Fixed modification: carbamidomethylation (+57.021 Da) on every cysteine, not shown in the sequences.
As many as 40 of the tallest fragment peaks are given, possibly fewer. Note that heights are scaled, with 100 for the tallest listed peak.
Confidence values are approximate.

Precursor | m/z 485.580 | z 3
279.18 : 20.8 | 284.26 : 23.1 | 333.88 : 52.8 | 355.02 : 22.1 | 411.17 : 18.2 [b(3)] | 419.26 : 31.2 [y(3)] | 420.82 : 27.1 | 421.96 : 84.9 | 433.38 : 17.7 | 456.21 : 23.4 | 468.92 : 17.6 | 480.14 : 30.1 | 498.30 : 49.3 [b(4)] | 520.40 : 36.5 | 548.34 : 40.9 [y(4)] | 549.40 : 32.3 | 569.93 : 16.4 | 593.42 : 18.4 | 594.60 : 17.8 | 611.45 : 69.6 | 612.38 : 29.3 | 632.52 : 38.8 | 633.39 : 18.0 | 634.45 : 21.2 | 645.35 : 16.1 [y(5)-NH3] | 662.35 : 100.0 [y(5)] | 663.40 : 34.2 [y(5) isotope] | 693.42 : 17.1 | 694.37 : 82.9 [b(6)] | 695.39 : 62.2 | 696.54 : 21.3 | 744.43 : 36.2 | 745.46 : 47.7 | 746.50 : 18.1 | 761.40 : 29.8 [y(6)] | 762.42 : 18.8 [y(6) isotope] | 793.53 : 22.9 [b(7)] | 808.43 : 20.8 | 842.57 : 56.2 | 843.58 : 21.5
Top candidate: CIHSPVVNELMR
Certainty: 0.99
Molecular formula: C61H103N19O18S2 | Cleavages seen: 6 of 11 | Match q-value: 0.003 | Protein match: Nucleolar protein 58 (NOP58, Q9Y2X3) | Protein positions: 106-117 | Protein's organism: Homo sapiens | Neutral mass: 1453.718 Da | Order not shown by the fragments: C1-H3, P5-V6, L10-R12

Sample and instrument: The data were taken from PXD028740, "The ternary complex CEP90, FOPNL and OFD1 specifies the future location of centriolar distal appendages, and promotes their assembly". Organism(s): Homo sapiens. Recorded for this sample: strain: HEK293 Flp-In T-REx; material: centrosome-nucleus complexes; extract: streptavidin pull-down (BioID). The peptides come from proteins digested with trypsin. The fragmentation method was CID, and the measurements were made on Orbitrap Fusion. Expect fragment mass errors of up to 0.5 m/z.